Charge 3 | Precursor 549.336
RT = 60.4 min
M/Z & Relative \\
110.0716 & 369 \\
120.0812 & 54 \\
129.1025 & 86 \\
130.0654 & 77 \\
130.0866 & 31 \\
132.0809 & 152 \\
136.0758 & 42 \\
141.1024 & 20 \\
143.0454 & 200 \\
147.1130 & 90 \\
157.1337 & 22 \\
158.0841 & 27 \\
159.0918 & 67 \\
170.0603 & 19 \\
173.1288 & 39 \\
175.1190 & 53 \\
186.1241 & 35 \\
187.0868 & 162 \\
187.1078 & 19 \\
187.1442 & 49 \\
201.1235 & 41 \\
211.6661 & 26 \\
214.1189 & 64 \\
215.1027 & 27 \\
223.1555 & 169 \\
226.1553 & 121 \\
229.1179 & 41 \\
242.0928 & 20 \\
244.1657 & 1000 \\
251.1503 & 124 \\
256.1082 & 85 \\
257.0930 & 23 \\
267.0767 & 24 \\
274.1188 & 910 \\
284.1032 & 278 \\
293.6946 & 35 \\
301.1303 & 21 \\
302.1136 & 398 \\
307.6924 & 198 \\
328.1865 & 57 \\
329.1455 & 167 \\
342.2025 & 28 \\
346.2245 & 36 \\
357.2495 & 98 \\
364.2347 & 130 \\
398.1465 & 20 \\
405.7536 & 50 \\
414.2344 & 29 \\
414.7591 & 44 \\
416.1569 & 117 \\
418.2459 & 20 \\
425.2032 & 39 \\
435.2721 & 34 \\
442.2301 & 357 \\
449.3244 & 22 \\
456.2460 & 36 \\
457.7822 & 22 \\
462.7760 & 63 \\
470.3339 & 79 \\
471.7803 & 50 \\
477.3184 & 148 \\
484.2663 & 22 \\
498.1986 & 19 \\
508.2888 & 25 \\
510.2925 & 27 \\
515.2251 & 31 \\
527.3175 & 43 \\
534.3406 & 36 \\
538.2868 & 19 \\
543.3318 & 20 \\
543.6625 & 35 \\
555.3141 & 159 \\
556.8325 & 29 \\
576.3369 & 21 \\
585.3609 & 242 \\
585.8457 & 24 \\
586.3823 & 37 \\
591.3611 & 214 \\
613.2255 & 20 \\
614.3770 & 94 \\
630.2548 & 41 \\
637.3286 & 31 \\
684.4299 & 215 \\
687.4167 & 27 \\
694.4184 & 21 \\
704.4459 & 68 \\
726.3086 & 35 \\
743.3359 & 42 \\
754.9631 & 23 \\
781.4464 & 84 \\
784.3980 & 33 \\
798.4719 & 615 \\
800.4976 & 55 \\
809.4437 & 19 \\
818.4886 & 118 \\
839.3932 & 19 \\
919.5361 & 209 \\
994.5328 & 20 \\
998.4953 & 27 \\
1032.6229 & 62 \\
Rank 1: HILLHLTNLGVLFR [99%]
Modifications: none; Molecular formula: C78H128N22O17; Bonds covered: 12 of 13; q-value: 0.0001; From protein: Hexokinase-3 (Hk3, Q3TRM8); Neutral mass: 1644.986 Da
Assignments:
m/z 175.12: y1
m/z 435.27: y3
m/z 534.34: y4
m/z 591.36: y5
m/z 704.45: y6
m/z 818.49: y7
m/z 919.54: y8
m/z 1032.62: y9
m/z 754.96: y13++
m/z 251.15: b2
m/z 364.23: b3
m/z 477.32: b4
m/z 614.38: b5
m/z 307.69: b5++
m/z 414.76: b7++
m/z 471.78: b8++
m/z 556.83: b10++
m/z 418.25: y3-NH3
m/z 687.42: y6-NH3
m/z 576.34: y10-H2O++
m/z 346.22: b3-H2O
m/z 405.75: b7-H2O++
m/z 462.78: b8-H2O++
m/z 223.16: a2
m/z 449.32: a4
m/z 586.38: a5
m/z 543.33: prec-H2O+++
m/z 543.66: prec-NH3+++
m/z 110.07: imm. H
m/z 120.08: imm. F
Probably mixed in: DWNVDLIPK, charge 2, m/z 550.29; its peaks: y1 147.11, y2 244.17, b2 302.11, y3 357.25, b3 416.16, y4 470.33, b4 515.23, y5 585.36, b5 630.25, y6 684.43, b6 743.34, y7 798.47

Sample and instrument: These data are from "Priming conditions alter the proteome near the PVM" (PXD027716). The sample was obtained from Mus musculus. Methanol-fixed infected cells (2 h post-infection) stained for GBP2 and T. gondii; AutoSTOMP 2-photon photo-biotinylation of target regions; urea/SDS lysis, streptavidin bead enrichment, SDS elution, trypsin digestion; label-free LC-MS/MS on Q Exactive HF. Experimental condition: strain: T. gondii ME49 expressing GFP and luciferase; material: bone marrow-derived dendritic cells; treatment: Toxoplasma gondii infection; time: 2 h post-infection. Protease: trypsin. Recorded with HCD fragmentation (instrument: Q Exactive HF).